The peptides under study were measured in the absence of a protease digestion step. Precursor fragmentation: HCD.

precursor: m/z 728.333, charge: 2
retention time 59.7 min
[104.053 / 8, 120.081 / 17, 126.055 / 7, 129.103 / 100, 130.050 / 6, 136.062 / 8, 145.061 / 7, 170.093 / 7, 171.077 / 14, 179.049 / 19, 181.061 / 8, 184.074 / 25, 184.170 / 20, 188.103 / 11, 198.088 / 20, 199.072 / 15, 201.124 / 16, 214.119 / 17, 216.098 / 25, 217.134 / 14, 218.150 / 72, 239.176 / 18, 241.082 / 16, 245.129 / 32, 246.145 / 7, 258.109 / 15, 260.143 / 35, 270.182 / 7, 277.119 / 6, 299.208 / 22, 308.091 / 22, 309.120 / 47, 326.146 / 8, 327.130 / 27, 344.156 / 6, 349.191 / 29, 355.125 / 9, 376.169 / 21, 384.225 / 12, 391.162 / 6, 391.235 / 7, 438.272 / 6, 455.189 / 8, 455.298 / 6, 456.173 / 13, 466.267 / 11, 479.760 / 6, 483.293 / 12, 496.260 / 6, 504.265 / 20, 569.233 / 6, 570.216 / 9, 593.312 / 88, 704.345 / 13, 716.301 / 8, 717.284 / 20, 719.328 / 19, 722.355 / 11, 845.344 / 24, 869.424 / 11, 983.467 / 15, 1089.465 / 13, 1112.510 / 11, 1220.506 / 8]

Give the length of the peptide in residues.
12 residues long.

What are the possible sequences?
QSQENFEPFMKA [almost certain, 99%]

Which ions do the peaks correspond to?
{"y2 +KA": 218.150, "y3 +M": 349.191, "y4 +F": 496.260, "y5 +P": 593.312, "y6 +E": 722.355, "y7 +F": 869.424, "y8 +N": 983.467, "y9 +E": 1112.510, "b2 +QS": 216.098, "b3 +Q": 344.156, "y2-NH3": 201.124, "y6-H2O": 704.345, "b2-H2O": 198.088, "b2-NH3": 199.072, "b3-H2O": 326.146, "b3-NH3": 327.130, "b4-H2O": 455.189, "b4-NH3": 456.173, "b5-H2O": 569.233, "b5-NH3": 570.216, "b6-H2O": 716.301, "b6-NH3": 717.284, "b7-H2O": 845.344, "b9-H2O": 1089.465, "b10-H2O": 1220.506, "a2": 188.103, "precursor-H2O²⁺": 719.328, "int. PF-CO": 217.134, "int. PF": 245.129, "int. QE": 258.109, "int. MK": 260.143, "int. FE": 277.119, "int. PFM": 376.169, "int. ENF": 391.162, "int. PFMK": 504.265, "imm. M": 104.053, "imm. F": 120.081}

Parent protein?
Fatty acid-binding protein, liver (Fabp1, P12710), residues 10 to 21.

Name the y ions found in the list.
y2, y3, y4, y5, y6, y7, y8 and y9.

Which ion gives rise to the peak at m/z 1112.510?
m/z 1112.510 is labelled y9, which refers to the last 9 residues (ENFEPFMKA), charge 1+.

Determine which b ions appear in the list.
b2 and b3.